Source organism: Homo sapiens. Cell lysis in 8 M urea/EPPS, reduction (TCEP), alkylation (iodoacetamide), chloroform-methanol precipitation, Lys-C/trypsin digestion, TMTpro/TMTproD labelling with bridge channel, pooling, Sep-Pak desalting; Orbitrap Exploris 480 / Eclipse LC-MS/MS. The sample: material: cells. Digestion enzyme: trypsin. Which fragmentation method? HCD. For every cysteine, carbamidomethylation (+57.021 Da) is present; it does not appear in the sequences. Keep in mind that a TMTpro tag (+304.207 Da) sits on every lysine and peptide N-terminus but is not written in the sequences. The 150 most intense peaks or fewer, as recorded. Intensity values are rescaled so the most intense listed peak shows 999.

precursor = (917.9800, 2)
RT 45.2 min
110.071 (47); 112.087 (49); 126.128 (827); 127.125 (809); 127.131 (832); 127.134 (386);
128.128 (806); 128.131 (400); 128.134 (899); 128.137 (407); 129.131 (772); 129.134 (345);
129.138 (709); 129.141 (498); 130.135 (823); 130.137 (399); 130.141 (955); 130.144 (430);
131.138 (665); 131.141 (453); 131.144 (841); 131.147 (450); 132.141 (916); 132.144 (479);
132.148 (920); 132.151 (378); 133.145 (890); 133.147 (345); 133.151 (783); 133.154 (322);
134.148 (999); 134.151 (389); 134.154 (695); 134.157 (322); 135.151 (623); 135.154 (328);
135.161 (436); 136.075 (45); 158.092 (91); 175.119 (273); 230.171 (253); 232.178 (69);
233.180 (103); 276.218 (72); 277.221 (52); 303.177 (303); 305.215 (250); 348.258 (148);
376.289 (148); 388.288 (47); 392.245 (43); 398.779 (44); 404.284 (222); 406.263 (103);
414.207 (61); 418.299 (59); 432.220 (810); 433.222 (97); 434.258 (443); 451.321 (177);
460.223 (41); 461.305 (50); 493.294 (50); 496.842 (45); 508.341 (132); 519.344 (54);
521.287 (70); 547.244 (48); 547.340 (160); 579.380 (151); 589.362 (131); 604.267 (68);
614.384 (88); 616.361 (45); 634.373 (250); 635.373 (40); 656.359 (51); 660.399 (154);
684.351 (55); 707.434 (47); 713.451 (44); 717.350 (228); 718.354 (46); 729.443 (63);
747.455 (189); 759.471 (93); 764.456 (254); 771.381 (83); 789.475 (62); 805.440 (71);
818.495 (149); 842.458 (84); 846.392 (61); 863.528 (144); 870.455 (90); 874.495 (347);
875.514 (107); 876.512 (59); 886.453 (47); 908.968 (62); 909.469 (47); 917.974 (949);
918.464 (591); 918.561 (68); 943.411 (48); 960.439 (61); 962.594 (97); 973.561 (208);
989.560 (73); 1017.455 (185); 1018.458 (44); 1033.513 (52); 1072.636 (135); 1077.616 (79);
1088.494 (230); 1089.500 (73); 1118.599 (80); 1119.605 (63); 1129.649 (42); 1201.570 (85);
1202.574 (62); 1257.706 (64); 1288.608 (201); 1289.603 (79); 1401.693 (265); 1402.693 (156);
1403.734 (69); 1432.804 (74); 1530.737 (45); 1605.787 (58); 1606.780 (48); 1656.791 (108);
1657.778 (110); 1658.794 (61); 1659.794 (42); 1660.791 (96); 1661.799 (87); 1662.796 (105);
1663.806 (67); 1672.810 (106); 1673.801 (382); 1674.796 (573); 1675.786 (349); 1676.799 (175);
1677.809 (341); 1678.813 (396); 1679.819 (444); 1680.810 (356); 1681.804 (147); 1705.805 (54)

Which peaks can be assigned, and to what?
175.119 → y1
303.177 → y3
432.220 → y4
547.244 → y5
604.267 → y6
717.350 → y7
846.392 → y8
960.439 → y9
1017.455 → y10
1088.494 → y11
1201.570 → y12
1288.608 → y13
1401.693 → y14
434.258 → b1
547.340 → b2
634.373 → b3
747.455 → b4
818.495 → b5
875.514 → b6
989.560 → b7
1118.599 → b8
1403.734 → b11
158.092 → y1-NH3
414.207 → y4-H2O
943.411 → y9-NH3
616.361 → b3-H2O
729.443 → b4-H2O
406.263 → a1
519.344 → a2
908.968 → prec-H2O++
917.974 → prec++
112.087 → immonium R-NH3
305.215 → intact tag
126.128 → reporter
127.125 → reporter
127.131 → reporter
127.134 → reporter
128.128 → reporter
128.131 → reporter
128.134 → reporter
128.137 → reporter
129.131 → reporter
129.134 → reporter
129.138 → reporter
129.141 → reporter
130.135 → reporter
130.137 → reporter
130.141 → reporter
130.144 → reporter
131.138 → reporter
131.141 → reporter
131.144 → reporter
131.147 → reporter
132.141 → reporter
132.144 → reporter
132.148 → reporter
132.151 → reporter
133.145 → reporter
133.147 → reporter
133.151 → reporter
133.154 → reporter
134.148 → reporter
134.151 → reporter
134.154 → reporter
134.157 → reporter
135.151 → reporter
135.154 → reporter
135.161 → reporter
433.222 → y4 iso1
635.373 → b3 iso1
718.354 → y7 iso1
876.512 → b6 iso1
909.469 → prec-H2O++ iso1
1018.458 → y10 iso1
1089.500 → y11 iso1
1119.605 → b8 iso1
1202.574 → y12 iso1
1289.603 → y13 iso1
1402.693 → y14 iso1

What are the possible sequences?
1. ELSLAGNELGDEGAR, probability 99%